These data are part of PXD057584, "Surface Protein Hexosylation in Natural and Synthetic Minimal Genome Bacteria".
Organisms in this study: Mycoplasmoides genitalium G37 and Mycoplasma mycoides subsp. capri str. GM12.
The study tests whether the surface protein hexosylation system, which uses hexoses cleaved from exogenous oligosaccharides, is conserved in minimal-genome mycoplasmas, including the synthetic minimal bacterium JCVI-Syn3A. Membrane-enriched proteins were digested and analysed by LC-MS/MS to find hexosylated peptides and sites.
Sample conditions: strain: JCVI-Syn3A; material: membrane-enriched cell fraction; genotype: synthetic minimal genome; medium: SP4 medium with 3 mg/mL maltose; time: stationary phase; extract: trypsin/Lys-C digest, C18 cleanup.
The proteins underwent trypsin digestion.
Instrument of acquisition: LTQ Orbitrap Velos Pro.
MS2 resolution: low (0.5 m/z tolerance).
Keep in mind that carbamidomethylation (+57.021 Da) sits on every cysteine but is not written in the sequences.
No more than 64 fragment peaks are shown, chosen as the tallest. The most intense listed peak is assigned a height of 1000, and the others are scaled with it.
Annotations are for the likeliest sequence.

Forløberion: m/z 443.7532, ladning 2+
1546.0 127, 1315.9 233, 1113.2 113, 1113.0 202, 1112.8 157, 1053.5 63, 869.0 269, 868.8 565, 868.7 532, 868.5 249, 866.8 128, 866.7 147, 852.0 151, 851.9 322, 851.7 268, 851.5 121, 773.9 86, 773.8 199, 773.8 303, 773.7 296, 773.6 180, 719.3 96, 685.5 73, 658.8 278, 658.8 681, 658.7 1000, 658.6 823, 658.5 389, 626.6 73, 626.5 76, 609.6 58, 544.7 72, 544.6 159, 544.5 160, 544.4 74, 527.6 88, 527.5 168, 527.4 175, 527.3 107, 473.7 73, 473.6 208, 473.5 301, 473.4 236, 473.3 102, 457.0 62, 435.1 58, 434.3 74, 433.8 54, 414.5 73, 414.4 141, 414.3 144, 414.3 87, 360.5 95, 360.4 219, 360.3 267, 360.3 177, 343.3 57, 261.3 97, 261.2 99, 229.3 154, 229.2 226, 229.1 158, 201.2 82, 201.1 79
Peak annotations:
261.2 y_2
360.3 y_3
473.5 y_4
544.5 y_5
658.7 y_6
773.8 y_7
229.2 b_2
414.3 b_4
527.4 b_5
626.5 b_6
609.6 b_6-NH3
201.2 a_2
Peptide: IDNAIVNK
Confidence in the match: fairly confident
Other contenders: -
PTMs: none; Chemical formula: C38H67N11O13; Monoisotopic mass: 885.4920 Da; Precursor mass error: -0.2 ppm; Share of listed intensity explained: 23%; Cleavages seen: 6 of 7; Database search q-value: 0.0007; Observed mass: 885.492 Da; Stretches of unproven order: N7-K8